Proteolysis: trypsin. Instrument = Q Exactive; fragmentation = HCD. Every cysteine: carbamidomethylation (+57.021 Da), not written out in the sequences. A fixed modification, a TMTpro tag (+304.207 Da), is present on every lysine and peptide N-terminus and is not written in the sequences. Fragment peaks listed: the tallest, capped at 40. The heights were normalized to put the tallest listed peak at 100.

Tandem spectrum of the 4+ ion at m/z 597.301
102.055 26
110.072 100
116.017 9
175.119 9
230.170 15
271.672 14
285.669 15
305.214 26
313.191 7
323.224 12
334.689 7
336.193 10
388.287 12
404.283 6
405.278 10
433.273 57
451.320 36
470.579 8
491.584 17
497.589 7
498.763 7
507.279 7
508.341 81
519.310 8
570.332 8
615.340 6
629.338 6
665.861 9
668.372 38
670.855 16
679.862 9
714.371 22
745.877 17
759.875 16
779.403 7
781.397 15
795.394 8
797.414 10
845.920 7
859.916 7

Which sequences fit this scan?
QHTGERPFTCAECGK (almost certain)

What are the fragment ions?
mz,ion
102.055,imm(E)
110.072,imm(H)
285.669,b2^2
305.214,intact tag
334.689,y3^2
336.193,b3^2
405.278,a1
433.273,b1
451.320,y1
498.763,b6-NH3^2
507.279,b6^2
508.341,y2
570.332,b2
629.338,b8^2
668.372,y3
670.855,b9-H2O^2
679.862,b9^2
759.875,b10^2
779.403,y4-H2O
795.394,b11^2
797.414,y4
859.916,b12^2

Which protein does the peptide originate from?
DNA-binding protein REPIN1 (REPIN1, Q9BWE0), residues 396 to 410.